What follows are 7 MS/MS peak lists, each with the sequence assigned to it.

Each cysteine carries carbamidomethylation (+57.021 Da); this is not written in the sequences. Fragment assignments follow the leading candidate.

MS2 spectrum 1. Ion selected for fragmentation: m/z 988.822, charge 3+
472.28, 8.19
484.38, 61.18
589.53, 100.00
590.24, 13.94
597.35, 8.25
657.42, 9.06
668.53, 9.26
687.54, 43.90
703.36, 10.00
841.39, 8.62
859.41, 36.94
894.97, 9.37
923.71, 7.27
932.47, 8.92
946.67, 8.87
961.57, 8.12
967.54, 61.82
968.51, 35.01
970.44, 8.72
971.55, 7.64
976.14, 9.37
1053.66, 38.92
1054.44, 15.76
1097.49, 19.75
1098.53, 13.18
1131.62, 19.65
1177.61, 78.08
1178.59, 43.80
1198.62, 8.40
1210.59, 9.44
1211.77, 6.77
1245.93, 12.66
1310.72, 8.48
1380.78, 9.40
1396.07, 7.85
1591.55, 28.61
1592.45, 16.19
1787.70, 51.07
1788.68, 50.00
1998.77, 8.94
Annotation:
- 472.28: y4
- 657.42: y6
- 967.54: y9
- 484.38: y9++
- 1177.61: y11
- 589.53: y11++
- 687.54: y13++
- 1053.66: y19++
- 1131.62: y21++
- 1245.93: y23++
- 590.24: b5
- 703.36: b6
- 859.41: b8
- 1591.55: b14
- 1787.70: b16
- 1396.07: b26++
- 841.39: b8-H2O
- 970.44: b9-H2O
- 968.51: y9 iso1
- 1178.59: y11 iso1
- 1592.45: b14 iso1
- 1788.68: b16 iso1
Leading candidate: TMLEDLGVEDDDEEPVPLPNVNAAILR
Probability: 0.90
Alternatives: none
Chemical formula: C127H206N32O47S
Intensity explained: 81%

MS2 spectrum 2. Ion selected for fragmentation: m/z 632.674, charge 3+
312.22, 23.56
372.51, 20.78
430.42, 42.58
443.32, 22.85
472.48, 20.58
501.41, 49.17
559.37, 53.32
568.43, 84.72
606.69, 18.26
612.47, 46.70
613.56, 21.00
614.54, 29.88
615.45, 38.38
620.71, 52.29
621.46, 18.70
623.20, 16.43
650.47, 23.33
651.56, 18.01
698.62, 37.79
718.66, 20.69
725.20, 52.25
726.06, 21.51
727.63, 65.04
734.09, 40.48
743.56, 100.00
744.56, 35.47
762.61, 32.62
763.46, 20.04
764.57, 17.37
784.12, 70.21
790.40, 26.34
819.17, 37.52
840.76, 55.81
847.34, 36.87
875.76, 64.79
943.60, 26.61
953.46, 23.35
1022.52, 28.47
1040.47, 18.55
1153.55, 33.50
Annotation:
- 430.42: y4
- 501.41: y5
- 743.56: y7
- 372.51: y7++
- 943.60: y9
- 472.48: y9++
- 727.63: y13++
- 784.12: y14++
- 840.76: y15++
- 443.32: b4
- 790.40: b7
- 953.46: b8
- 1040.47: b9
- 1153.55: b10
- 698.62: b12++
- 734.09: b13++
- 762.61: b14++
- 819.17: b15++
- 875.76: b16++
- 718.66: y13-H2O++
- 312.22: b3-H2O
- 1022.52: b9-H2O
- 568.43: b10-H2O++
- 744.56: y7 iso1
Leading candidate: DTLIEM(ox)AYSLIEAGLIK
Probability: 0.99
Alternatives: none
Chemical formula: C85H142N18O28S
Intensity explained: 67%

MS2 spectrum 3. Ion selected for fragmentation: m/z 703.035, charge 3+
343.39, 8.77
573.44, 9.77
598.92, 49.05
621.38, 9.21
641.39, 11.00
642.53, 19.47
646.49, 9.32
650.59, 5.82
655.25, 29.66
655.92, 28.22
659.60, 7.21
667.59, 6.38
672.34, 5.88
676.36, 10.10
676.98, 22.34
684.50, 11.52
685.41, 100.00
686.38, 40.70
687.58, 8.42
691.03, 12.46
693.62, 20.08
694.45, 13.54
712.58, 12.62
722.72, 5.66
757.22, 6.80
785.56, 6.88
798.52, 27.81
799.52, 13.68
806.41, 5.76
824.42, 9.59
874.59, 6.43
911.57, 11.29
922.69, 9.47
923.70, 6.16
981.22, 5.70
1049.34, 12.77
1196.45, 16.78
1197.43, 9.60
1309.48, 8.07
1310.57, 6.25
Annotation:
- 685.41: y7
- 343.39: y7++
- 798.52: y8
- 911.57: y9
- 642.53: y12++
- 757.22: y14++
- 824.42: b8
- 1049.34: b10
- 1196.45: b11
- 598.92: b11++
- 1309.48: b12
- 655.25: b12++
- 981.22: b19++
- 646.49: b12-H2O++
- 922.69: b18-H2O++
- 686.38: y7 iso1
- 799.52: y8 iso1
- 1197.43: b11 iso1
- 1310.57: b12 iso1
Leading candidate: MGYAGNTEPQFIIPSAIAVK
Probability: 0.90
Alternatives: none
Chemical formula: C96H151N23O28S
Intensity explained: 64%

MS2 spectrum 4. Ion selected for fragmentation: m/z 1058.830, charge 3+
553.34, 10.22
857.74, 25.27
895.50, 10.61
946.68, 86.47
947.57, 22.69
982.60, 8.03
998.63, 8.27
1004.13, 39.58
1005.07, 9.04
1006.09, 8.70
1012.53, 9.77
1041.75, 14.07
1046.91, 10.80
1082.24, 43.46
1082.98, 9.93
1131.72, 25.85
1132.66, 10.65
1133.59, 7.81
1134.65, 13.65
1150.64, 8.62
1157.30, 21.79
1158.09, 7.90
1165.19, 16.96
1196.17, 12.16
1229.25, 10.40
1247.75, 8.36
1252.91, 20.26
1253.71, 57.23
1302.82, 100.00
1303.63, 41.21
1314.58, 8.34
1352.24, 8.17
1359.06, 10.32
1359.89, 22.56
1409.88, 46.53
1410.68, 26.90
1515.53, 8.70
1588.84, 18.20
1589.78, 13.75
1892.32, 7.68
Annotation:
- 946.68: y16++
- 1004.13: y17++
- 1082.24: y19++
- 1131.72: y20++
- 1196.17: y21++
- 1252.91: y22++
- 1302.82: y23++
- 1359.06: y24++
- 1409.88: y25++
- 1012.53: b10
- 553.34: b6-H2O
- 895.50: b9-H2O
- 1150.64: b12-H2O
Leading candidate: EAGVTIVNEVGVDPGIDHMLAMECFDEVK
Probability: 0.90
Alternatives: none
Chemical formula: C136H216N34O47S3
Intensity explained: 50%

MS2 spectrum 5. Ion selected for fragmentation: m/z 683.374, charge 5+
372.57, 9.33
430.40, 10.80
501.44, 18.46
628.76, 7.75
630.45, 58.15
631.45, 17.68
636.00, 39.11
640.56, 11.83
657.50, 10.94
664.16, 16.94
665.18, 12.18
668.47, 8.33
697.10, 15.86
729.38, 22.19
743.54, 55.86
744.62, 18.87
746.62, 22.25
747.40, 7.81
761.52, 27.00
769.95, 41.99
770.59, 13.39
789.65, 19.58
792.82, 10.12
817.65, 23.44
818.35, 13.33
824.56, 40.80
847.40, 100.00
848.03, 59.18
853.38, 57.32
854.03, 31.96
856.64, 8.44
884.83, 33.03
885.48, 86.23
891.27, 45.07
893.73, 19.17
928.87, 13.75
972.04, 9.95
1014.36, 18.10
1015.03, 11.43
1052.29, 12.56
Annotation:
- 430.40: y4
- 501.44: y5
- 630.45: y6
- 743.54: y7
- 372.57: y7++
- 856.64: y8
- 769.95: b20+++
- 853.38: b22+++
- 891.27: b23+++
- 928.87: b24+++
- 631.45: y6 iso1
- 744.62: y7 iso1
Leading candidate: MKDVLQITPHEIKDTLIEMAYSLIEAGLIK
Probability: 0.90
Alternatives: none
Chemical formula: C154H258N36O46S2
Intensity explained: 34%

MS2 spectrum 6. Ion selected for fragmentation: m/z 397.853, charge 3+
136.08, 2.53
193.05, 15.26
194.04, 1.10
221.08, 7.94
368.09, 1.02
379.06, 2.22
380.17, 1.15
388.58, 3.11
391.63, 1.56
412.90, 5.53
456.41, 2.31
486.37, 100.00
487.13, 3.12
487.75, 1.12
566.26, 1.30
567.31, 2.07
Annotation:
- 412.90: y6++
- 486.37: y7++
- 379.06: y8+++
- 221.08: b2
- 193.05: a2
- 136.08: immonium Y
Leading candidate: GYFYYHVDK
Probability: 0.90
Alternatives: none
Chemical formula: C59H74N12O15
Intensity explained: 88%

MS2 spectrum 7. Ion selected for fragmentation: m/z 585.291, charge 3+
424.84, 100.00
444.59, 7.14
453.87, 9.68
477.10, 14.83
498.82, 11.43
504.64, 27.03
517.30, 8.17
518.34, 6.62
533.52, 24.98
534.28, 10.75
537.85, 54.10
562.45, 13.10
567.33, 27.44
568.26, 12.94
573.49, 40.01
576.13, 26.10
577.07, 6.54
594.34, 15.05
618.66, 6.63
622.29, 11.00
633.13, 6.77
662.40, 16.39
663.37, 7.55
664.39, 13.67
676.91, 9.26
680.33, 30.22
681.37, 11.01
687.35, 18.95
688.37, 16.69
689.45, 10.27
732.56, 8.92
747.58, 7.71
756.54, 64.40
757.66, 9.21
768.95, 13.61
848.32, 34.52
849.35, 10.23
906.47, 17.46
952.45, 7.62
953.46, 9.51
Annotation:
- 622.29: y4
- 848.32: y6
- 424.84: y6++
- 537.85: y8++
- 594.34: y9++
- 756.54: y12++
- 567.33: b5
- 680.33: b6
- 906.47: b8
- 453.87: b8++
- 747.58: y12-H2O++
- 662.40: b6-H2O
- 568.26: b5 iso1
- 681.37: b6 iso1
- 849.35: y6 iso1
Leading candidate: EIPLNLPEPECWTR
Probability: 0.90
Alternatives: none
Chemical formula: C78H120N20O24S
Intensity explained: 56%

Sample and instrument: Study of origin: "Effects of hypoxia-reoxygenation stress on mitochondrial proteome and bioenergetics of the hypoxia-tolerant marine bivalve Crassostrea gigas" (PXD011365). Taxonomy: Magallana gigas. The proteins underwent trypsin digestion. Fragment m/z values are accurate only to about 0.5.